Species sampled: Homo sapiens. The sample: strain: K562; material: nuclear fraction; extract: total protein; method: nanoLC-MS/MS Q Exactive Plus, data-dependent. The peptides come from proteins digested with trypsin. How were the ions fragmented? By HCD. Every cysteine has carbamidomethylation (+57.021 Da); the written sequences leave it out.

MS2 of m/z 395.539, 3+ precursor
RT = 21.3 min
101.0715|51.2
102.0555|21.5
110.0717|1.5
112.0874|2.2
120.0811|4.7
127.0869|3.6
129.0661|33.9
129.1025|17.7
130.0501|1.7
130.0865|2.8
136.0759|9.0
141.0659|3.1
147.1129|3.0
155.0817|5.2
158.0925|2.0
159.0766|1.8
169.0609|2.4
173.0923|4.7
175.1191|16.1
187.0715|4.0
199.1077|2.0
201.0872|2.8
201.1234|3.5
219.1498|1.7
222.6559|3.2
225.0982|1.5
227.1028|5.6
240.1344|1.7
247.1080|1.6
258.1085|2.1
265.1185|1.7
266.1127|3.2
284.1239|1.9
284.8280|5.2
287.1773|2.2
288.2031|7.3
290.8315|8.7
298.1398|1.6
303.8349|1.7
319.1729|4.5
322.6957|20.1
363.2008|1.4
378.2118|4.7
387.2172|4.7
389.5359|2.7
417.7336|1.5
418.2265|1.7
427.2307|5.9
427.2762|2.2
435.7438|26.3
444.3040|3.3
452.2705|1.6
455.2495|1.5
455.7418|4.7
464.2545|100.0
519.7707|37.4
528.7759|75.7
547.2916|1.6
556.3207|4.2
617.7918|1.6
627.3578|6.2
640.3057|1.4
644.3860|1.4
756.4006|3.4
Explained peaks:
101.0715  a2
102.0555  E immonium
112.0874  R-NH3 immonium
127.0869  internal-GP-CO
129.0661  b2
155.0817  internal-GP
158.0925  y1-NH3
159.0766  internal-EG-CO
169.0609  internal-EG-H2O
173.0923  internal-AE-CO
175.1191  y1
187.0715  internal-EG
199.1077  internal-PE-CO
201.0872  internal-AE
222.6559  y3++
227.1028  internal-PE
258.1085  b3
266.1127  internal-EGP-H2O
284.1239  internal-EGP
287.1773  y4++
288.2031  y2
298.1398  internal-PEA
322.6957  y5++
378.2118  y6-H2O++
387.2172  y6++
389.5359  p-H2O+++
427.2307  y7-NH3++
427.2762  y3-NH3
435.7438  y7++
444.3040  y3
455.2495  y8-H2O++
455.7418  y8-NH3++
464.2545  y8++
519.7707  y9-H2O++
528.7759  y9++
556.3207  y4-NH3
627.3578  y5-NH3
644.3860  y5
756.4006  y6-NH3
Rank 1: GAEGPEAERLR, 99%
Mods: none
Elemental formula: C48H81N17O18
Calculated mass: 1183.5945 Da
Bonds covered: 9 of 10
Protein's organism: Homo sapiens
Neutral mass: 1183.595 Da
Order not shown by the fragments: G1-A2